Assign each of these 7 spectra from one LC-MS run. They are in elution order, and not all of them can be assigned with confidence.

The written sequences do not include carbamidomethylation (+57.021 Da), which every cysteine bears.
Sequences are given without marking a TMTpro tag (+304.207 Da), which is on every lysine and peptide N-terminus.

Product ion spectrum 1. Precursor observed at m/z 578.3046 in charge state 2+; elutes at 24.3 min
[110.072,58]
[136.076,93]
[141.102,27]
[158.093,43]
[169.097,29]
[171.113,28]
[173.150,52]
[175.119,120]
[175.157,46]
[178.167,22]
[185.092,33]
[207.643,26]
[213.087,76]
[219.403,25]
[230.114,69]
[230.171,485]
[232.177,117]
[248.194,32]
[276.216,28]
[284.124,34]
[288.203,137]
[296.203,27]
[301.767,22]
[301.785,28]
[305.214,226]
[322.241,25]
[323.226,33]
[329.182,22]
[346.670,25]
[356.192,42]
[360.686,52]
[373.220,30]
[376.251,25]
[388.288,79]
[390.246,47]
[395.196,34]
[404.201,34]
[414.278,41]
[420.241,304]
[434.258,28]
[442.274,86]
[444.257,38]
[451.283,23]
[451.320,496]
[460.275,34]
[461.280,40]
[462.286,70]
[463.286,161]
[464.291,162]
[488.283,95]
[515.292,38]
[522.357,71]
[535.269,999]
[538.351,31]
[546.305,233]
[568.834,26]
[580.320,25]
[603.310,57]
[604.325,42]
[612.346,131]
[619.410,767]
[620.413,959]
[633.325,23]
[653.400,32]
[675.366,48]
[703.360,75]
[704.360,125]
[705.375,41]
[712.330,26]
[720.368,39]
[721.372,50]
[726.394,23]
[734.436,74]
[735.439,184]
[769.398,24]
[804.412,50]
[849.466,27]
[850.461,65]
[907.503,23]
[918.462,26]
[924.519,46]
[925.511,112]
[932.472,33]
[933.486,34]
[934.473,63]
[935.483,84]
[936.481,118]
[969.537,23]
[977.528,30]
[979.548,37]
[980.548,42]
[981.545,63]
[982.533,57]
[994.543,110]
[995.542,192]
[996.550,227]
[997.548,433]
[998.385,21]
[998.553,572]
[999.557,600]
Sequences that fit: not identified

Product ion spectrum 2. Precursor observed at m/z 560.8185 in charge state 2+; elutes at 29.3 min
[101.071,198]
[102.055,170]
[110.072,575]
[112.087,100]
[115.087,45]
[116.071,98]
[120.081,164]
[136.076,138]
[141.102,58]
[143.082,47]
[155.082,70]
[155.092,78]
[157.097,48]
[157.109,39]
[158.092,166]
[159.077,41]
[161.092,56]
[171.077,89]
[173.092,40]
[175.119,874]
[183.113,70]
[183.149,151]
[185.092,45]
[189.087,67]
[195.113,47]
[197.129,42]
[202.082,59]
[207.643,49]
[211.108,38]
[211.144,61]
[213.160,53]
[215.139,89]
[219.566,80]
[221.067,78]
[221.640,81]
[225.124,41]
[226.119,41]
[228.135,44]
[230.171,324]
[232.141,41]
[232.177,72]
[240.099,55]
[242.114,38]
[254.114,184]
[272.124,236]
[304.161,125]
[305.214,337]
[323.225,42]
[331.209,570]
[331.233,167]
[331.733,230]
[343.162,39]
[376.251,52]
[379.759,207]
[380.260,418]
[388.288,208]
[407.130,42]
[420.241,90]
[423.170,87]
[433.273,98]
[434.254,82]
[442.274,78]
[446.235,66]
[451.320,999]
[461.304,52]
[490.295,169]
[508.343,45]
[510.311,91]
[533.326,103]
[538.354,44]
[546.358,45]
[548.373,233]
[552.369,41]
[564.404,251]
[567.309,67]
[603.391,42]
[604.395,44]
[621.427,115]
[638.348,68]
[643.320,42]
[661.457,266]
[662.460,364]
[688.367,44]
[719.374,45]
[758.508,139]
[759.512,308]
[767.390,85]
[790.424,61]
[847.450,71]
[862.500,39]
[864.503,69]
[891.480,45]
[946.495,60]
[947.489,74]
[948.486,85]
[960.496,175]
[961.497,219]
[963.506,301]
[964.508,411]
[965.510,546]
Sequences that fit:
- QIEDGVR | 0.70
Matched peaks: 175.12 (y(1)); 331.21 (y(3)); 305.21 (tag ion); 101.07 (Q immonium); 102.06 (E immonium); 158.09 (y(1)-17); 112.09 (R-17 immonium); 433.27 (b(1)); 847.45 (b(5)); 446.24 (y(4)); 790.42 (b(4)); 546.36 (b(2)); 688.37 (y(6)); 157.11 (y(1)-18)

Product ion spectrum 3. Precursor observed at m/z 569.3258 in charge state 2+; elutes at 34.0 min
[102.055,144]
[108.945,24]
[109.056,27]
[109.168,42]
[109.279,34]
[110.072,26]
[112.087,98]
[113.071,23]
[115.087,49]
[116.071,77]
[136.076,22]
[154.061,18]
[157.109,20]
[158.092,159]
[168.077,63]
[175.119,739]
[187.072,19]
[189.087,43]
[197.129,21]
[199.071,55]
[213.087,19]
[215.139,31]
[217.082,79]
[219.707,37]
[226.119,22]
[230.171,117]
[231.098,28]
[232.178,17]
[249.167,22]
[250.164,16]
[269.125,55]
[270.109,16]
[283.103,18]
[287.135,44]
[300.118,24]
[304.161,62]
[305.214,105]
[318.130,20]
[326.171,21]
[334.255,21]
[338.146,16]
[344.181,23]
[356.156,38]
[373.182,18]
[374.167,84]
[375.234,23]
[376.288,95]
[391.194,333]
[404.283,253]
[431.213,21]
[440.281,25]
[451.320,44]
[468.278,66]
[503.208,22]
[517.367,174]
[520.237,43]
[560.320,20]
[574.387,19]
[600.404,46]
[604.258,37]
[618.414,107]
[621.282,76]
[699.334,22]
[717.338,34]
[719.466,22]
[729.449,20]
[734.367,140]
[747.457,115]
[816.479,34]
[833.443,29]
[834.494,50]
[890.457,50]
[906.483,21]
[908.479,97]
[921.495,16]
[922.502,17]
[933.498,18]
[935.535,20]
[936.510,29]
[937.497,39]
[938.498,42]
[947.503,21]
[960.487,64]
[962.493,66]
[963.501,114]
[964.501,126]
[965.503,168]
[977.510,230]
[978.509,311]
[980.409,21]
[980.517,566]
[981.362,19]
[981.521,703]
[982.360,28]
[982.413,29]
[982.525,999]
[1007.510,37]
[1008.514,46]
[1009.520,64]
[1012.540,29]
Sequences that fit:
- VLTESER | 0.99
Elemental formula: C42[13C]7H85N11[15N]2O17 | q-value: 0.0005
Matched peaks: 175.12 (y(1)); 391.19 (y(3)); 404.28 (b(1)); 517.37 (b(2)); 158.09 (y(1)-17); 102.06 (E immonium); 734.37 (y(6)); 747.46 (b(4)); 618.41 (b(3)); 305.21 (tag ion); 112.09 (R-17 immonium); 376.29 (a(1)); 374.17 (y(3)-17); 621.28 (y(5)); 304.16 (y(2)); 834.49 (b(5)); 600.40 (b(3)-18); 287.14 (y(2)-17); 520.24 (y(4)); 604.26 (y(5)-17); 816.48 (b(5)-18); 717.34 (y(6)-17); 300.12 (internal TES-18); 344.18 (internal LTE); 719.47 (a(4)); 503.21 (y(4)-17); 326.17 (internal LTE-18); 431.21 (internal LTES); 318.13 (internal TES); 560.32 (precursor-18^2); 157.11 (y(1)-18); 729.45 (b(4)-18); 373.18 (y(3)-18)

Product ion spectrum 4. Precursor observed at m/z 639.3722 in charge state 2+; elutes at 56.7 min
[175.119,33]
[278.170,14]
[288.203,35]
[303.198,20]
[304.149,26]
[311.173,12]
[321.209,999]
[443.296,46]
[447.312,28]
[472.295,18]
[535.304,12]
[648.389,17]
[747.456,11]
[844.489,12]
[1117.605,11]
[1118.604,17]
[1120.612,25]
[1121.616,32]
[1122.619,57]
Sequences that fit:
- ETIVNELR | 0.90
Elemental formula: C49[13C]7H97N13[15N]2O18 | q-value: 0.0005
Matched peaks: 288.20 (y(2)); 175.12 (y(1)); 648.39 (b(3)); 844.49 (y(7)); 535.30 (b(2)); 747.46 (b(4))

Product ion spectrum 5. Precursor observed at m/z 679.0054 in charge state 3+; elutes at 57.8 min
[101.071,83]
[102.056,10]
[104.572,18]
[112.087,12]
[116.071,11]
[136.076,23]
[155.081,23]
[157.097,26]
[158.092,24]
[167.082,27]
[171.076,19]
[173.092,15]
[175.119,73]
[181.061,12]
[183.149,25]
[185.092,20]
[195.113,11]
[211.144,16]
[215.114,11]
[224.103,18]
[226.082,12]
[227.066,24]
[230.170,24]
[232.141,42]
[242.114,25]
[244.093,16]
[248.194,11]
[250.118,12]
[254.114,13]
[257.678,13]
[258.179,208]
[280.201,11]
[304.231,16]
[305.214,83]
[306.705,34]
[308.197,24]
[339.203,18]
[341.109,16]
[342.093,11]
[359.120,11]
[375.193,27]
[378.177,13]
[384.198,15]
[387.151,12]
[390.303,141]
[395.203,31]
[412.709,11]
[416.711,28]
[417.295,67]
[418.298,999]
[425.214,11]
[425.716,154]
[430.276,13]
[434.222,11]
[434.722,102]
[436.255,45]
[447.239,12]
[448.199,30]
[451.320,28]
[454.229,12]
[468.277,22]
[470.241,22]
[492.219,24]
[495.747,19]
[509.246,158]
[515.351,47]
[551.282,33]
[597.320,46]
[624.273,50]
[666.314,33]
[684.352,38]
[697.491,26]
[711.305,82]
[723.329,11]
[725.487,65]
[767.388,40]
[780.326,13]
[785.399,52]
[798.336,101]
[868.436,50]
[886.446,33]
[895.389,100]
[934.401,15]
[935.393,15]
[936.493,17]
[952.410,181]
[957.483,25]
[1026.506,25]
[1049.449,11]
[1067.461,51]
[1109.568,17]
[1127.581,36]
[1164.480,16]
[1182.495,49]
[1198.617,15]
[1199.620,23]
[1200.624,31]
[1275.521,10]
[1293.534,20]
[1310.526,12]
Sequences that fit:
- LPPLQDDGPSSDNYGR | 0.99
Elemental formula: C81[13C]7H136N22[15N]2O31 | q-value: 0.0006
Matched peaks: 418.30 (b(1)); 952.41 (y(9)); 509.25 (y(4)); 390.30 (a(1)); 798.34 (y(7)); 895.39 (y(8)); 305.21 (tag ion); 101.07 (Q immonium); 711.31 (y(6)); 175.12 (y(1)); 725.49 (b(4)); 624.27 (y(5)); 515.35 (b(2)); 436.26 (internal PPLQ); 232.14 (y(2)); 666.31 (internal PPLQDD); 551.28 (internal PPLQD); 395.20 (y(3)); 448.20 (y(8)^2); 167.08 (internal PS-18); 697.49 (a(4)); 157.10 (internal PS-28); 242.11 (internal GPS); 183.15 (internal PL-28); 308.20 (internal PPL); 158.09 (y(1)-17); 492.22 (y(4)-17); 136.08 (Y immonium); 155.08 (internal GP); 185.09 (internal PS); 224.10 (internal GPS-18); 339.20 (internal PLQ); 244.09 (internal QD); 211.14 (internal PL); 935.39 (y(9)-17); 934.40 (y(9)-18); 378.18 (y(3)-17); 780.33 (y(7)-18); 1310.53 (y(12)); 112.09 (R-17 immonium); 387.15 (internal PSSD); 454.23 (internal PLQD); 215.11 (y(2)-17); 195.11 (internal PP); 359.12 (internal QDD)

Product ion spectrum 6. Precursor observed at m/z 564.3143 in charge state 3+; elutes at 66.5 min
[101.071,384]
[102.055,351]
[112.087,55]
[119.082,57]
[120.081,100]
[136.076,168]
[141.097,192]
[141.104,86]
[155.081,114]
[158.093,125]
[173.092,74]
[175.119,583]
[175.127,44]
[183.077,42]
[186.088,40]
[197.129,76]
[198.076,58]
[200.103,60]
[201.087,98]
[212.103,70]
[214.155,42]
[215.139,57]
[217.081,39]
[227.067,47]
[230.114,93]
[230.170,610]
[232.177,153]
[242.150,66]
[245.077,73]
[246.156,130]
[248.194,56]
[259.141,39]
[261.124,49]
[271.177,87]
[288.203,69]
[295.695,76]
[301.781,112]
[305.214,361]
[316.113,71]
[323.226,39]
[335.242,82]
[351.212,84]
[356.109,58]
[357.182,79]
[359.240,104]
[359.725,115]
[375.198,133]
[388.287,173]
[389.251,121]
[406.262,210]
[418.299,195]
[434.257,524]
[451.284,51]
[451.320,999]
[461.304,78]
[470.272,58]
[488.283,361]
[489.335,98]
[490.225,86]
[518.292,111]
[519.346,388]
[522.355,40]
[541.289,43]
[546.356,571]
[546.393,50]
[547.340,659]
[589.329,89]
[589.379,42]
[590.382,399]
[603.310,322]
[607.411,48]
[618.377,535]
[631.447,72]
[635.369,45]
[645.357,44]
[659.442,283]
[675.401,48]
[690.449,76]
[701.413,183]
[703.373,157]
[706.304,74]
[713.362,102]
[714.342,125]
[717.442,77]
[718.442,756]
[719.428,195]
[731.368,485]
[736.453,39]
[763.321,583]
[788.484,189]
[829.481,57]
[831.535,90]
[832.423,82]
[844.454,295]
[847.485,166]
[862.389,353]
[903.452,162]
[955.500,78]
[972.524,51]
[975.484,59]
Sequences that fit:
- ELATQIQDEALR | 0.99
Elemental formula: C66[13C]7H124N18[15N]2O25 | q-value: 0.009
Matched peaks: 547.34 (b(2)); 175.12 (y(1)); 618.38 (b(3)); 434.26 (b(1)); 731.37 (y(6)); 590.38 (a(3)); 519.35 (a(2)); 101.07 (Q immonium); 305.21 (tag ion); 488.28 (y(4)); 102.06 (E immonium); 603.31 (y(5)); 844.45 (y(7)); 406.26 (a(1)); 719.43 (b(4)); 701.41 (b(4)-18); 847.49 (b(5)); 714.34 (y(6)-17); 158.09 (y(1)-17); 359.24 (y(3)); 713.36 (y(6)-18); 271.18 (y(2)-17); 357.18 (y(6)-18^2); 316.11 (internal DEA); 288.20 (y(2)); 470.27 (y(4)-18); 829.48 (b(5)-18); 112.09 (R-17 immonium)
Probably co-isolated: TLAQIVGSEDEAR/3 at m/z 564.97, with 246.16 (y(2)); 375.20 (y(3)); 490.23 (y(4)); 706.30 (y(6)); 718.44 (b(4)); 763.32 (y(7)); 862.39 (y(8))

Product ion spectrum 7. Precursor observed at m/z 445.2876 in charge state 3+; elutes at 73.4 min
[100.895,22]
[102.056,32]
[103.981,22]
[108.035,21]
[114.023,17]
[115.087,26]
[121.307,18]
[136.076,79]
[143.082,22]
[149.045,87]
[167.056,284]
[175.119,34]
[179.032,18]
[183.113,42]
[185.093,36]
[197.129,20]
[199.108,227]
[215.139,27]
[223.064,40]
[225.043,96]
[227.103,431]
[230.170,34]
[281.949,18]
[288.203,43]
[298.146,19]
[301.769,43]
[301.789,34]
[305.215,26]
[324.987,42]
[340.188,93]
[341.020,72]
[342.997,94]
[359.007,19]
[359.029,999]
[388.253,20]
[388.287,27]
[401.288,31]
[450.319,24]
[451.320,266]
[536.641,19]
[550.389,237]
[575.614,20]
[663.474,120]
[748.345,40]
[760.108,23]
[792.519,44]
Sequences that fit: no confident match

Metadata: The sample under study is from Arabidopsis thaliana. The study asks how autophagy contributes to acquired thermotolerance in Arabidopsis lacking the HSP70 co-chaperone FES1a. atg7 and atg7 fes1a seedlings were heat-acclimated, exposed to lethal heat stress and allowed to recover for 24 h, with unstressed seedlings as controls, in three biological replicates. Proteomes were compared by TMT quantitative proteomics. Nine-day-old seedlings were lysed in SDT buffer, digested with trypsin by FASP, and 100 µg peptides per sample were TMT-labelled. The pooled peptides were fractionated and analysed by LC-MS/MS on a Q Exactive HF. Experimental condition: material: seedlings; medium: MS solid medium. Digestion protease: trypsin. Instrument = Q Exactive HF; fragmentation = HCD.